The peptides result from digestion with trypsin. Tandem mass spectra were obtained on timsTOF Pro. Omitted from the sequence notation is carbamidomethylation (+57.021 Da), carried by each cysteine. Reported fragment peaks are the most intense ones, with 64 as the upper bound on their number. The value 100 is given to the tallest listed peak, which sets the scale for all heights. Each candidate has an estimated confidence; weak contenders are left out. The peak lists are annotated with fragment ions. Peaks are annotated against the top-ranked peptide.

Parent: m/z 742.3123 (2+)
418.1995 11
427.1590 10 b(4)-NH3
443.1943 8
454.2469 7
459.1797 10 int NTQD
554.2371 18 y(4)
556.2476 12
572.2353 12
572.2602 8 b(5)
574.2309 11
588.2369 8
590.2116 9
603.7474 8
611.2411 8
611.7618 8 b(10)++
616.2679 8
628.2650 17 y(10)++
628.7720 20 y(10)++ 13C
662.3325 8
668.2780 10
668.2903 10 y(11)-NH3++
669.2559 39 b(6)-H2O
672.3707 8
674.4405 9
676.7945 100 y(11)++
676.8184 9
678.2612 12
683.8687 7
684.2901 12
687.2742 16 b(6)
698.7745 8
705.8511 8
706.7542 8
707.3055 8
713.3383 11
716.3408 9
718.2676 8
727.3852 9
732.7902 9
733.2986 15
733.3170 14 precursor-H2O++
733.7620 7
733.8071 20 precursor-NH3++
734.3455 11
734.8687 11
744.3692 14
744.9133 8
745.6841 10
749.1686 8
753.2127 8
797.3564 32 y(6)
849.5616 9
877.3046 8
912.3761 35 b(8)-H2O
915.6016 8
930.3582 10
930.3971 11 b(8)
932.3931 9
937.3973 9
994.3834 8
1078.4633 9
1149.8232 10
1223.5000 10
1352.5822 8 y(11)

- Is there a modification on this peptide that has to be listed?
  Modifications to report: none.

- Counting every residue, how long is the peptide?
  The peptide has 12 residues.

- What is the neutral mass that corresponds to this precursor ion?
  The m/z less the proton mass (1.00728), all multiplied by 2, is 1482.610 Da.

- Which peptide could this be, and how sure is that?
  MPNTQDKDYEDK (0.99)

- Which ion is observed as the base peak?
  Peak m/z 676.7945 -> y(11)++: the last 11 residues (PNTQDKDYEDK), charge 2+.